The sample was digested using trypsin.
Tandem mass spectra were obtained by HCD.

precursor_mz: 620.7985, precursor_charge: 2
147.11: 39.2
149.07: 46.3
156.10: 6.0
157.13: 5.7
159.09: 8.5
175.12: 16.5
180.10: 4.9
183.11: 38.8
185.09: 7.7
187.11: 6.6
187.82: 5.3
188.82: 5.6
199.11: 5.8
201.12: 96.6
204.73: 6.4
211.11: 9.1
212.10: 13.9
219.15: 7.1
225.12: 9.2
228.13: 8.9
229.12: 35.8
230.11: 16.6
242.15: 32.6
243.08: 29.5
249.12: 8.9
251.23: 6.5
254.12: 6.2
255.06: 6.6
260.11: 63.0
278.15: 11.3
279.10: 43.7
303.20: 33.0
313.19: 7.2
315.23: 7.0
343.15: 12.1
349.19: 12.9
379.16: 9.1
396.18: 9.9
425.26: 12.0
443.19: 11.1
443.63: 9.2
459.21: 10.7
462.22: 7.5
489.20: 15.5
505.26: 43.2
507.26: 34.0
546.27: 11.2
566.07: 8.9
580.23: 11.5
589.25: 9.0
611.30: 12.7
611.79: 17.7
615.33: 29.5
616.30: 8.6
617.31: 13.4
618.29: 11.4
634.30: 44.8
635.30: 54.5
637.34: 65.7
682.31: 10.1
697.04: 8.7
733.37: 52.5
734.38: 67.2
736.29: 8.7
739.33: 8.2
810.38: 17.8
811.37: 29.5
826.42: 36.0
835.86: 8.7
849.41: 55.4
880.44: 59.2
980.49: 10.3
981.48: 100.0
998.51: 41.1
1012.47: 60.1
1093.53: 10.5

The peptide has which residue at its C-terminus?
Lysine, K.

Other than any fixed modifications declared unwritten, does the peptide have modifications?
No modification to report.

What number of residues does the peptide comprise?
It contains 11 residues.

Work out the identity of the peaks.
- 147.11: y1 +K
- 278.15: y2 +M
- 349.19: y3 +A
- 507.26: y5 +SA
- 734.38: y7 +VQ
- 849.41: y8 +D
- 1012.47: y9 +Y
- 229.12: b2 +EV
- 617.31: y6-H2O
- 618.29: y6-NH3
- 1093.53: y10-H2O
- 211.11: b2-H2O
- 489.20: b4-H2O
- 201.12: a2
- 611.79: prec-H2O++
- 212.10: internal-SAA-H2O
- 230.11: internal-SAA

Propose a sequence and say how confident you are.
EVYDVQSAAMK
Estimated confidence: 99%

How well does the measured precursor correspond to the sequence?
The m/z should be 620.7975 in theory, so the error is +1.5 ppm.